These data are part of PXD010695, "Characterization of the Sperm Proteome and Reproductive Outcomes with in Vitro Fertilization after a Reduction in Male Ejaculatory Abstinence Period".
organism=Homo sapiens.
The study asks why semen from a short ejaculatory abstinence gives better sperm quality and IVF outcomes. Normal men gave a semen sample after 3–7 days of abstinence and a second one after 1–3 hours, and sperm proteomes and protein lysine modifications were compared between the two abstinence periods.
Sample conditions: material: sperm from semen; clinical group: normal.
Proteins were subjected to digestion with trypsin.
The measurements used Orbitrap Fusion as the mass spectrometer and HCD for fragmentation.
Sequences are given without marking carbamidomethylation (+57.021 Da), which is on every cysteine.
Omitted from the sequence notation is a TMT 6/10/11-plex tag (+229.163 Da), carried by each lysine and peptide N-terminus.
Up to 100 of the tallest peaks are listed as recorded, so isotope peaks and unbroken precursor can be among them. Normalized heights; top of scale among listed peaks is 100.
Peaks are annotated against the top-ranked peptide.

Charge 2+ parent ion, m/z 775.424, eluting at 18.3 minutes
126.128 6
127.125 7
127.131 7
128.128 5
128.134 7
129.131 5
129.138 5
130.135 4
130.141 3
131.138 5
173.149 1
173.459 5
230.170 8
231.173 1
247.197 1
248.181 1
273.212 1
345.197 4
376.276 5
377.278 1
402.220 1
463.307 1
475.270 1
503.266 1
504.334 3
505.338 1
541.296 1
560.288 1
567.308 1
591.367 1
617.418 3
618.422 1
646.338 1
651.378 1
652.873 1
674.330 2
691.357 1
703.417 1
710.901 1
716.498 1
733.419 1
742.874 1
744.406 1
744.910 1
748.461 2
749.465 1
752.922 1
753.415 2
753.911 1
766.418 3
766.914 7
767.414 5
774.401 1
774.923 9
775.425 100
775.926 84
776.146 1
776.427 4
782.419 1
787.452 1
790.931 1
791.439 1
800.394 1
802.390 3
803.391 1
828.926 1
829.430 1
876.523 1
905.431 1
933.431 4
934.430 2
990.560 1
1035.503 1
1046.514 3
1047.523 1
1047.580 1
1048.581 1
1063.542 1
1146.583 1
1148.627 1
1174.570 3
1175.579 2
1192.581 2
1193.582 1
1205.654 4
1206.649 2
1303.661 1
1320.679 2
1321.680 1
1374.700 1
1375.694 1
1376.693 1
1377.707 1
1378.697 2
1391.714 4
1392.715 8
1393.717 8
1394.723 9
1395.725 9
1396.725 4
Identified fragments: 126.13: reporter ion, 127.13: reporter ion, 127.13: reporter ion, 128.13: reporter ion, 128.13: reporter ion, 129.13: reporter ion, 129.14: reporter ion, 130.14: reporter ion, 130.14: reporter ion, 131.14: reporter ion, 230.17: cleaved tag, 231.17: cleaved tag 13C, 345.20: b(1), 376.28: y(1), 377.28: y(1) 13C, 402.22: b(2), 475.27: a(3), 503.27: b(3), 504.33: y(2), 505.34: y(2) 13C, 560.29: b(4), 617.42: y(3), 618.42: y(3) 13C, 646.34: a(5), 674.33: b(5), 748.46: y(4), 749.47: y(4) 13C, 766.42: precursor-H2O++, 766.91: precursor-NH3++, 767.41: precursor-NH3++ 13C, 775.43: precursor++, 775.93: precursor++ 13C, 776.43: precursor++ 13C2, 802.39: b(6), 803.39: b(6) 13C, 876.52: y(5), 905.43: a(7), 933.43: b(7), 934.43: b(7) 13C, 990.56: y(6), 1046.51: b(8), 1047.52: b(8) 13C, 1047.58: y(7), 1048.58: y(7) 13C, 1146.58: a(9), 1148.63: y(8), 1174.57: b(9), 1175.58: b(9) 13C, 1205.65: y(9), 1206.65: y(9) 13C
Peptide call: DGTGNQMLQK, probability 99%
Formula: C59[13C]8H114N16[15N]2O21S
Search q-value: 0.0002
Source protein: Isoform 2 of Intermembrane lipid transfer protein VPS13A (VPS13A, Q96RL7-2)
Observed mass: 1548.833 Da
Residues whose order the peaks leave open: none